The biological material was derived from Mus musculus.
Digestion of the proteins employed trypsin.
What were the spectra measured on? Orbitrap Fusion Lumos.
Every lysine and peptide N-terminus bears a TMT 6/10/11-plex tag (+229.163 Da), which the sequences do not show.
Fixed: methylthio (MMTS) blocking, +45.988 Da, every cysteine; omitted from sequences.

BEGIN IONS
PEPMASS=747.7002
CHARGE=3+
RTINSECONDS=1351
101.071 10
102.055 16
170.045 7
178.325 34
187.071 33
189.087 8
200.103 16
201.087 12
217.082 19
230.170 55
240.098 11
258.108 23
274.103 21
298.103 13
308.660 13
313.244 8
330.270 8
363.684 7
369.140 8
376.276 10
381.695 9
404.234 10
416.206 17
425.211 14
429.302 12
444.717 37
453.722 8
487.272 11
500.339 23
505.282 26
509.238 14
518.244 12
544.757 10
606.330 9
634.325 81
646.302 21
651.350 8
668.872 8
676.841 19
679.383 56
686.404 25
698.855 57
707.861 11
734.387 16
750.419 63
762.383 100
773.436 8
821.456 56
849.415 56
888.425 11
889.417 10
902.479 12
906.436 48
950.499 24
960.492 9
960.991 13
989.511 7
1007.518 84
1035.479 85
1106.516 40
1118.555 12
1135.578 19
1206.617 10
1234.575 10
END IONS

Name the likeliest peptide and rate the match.
SSTEQSGEAQGEAAKSES
Estimated confidence: confident, 99%
Other contenders: none in contention

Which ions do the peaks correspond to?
{"679.383": "y4", "750.419": "y5 +A", "821.456": "y6 +A", "950.499": "y7 +E", "1007.518": "y8 +G", "1135.578": "y9 +Q", "1206.617": "y10 +A", "404.234": "b2 +SS", "505.282": "b3 +T", "634.325": "b4 +E", "762.383": "b5 +Q", "849.415": "b6 +S", "906.436": "b7 +G", "1035.479": "b8 +E", "1106.516": "b9 +A", "1234.575": "b10 +Q", "960.492": "b15 2+", "217.082": "y2-H2O", "989.511": "y8-H2O", "1118.555": "y9-NH3", "487.272": "b3-H2O", "888.425": "b7-H2O", "889.417": "b7-NH3", "606.330": "a4", "734.387": "a5", "187.071": "GE internal", "189.087": "ST internal", "200.103": "AQ internal", "201.087": "EA internal", "240.098": "EQ-H2O internal", "258.108": "EQ internal", "274.103": "SGE internal", "429.302": "AK internal", "500.339": "AAK internal", "101.071": "imm(Q)", "102.055": "imm(E)", "230.170": "cleaved tag", "960.991": "b15 2+ 13C"}

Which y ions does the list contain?
y4, y5, y6, y7, y8, y9 and y10.

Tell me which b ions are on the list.
b2, b3, b4, b5, b6, b7, b8, b9, b10 and b15.

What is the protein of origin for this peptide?
cAMP-dependent protein kinase inhibitor alpha (Pkia, P63248), residues 59 to 76.